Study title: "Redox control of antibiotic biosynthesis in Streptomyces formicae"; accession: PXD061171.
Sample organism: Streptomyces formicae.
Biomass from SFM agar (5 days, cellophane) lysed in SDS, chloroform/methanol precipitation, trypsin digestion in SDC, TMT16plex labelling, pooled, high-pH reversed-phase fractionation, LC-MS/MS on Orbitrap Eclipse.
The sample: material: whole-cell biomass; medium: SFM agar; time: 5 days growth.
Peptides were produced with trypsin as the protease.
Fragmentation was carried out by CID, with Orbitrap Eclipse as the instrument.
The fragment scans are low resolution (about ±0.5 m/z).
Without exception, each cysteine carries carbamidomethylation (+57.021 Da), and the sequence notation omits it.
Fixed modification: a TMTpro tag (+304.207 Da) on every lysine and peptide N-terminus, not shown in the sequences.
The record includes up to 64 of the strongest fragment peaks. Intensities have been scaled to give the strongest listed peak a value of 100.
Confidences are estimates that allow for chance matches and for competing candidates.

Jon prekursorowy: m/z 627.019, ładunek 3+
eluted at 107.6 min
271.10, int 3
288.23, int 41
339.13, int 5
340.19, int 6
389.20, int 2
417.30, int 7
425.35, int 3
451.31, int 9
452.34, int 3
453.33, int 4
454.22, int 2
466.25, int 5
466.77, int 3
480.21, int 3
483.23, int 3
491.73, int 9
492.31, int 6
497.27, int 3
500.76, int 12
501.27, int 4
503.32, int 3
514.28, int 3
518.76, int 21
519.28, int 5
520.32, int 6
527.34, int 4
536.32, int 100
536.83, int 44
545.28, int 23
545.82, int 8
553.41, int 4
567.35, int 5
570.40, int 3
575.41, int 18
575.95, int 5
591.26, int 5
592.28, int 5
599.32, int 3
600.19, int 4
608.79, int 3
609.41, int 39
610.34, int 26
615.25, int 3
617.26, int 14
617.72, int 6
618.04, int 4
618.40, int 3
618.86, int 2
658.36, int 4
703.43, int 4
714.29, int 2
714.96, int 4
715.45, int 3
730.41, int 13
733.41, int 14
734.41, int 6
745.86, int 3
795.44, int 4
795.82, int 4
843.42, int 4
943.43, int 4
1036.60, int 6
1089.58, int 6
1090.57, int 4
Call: VLWFDALINNVDR
Certainty: 0.90
Molecular formula: C81[13C]7H136N20[15N]2O23
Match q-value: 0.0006
Source protein: HipA-like kinase domain-containing protein (KY5_1082c, A0A291Q2W2)
Measured neutral mass: 1878.035 Da
Peak identities:
- 389.20: y3
- 503.32: y4
- 518.76: b6 2+
- 575.41: b7 2+
- 599.32: y5-H2O
- 617.26: y5
- 703.43: b3
- 730.41: y6
- 843.42: y7
- 1036.60: b6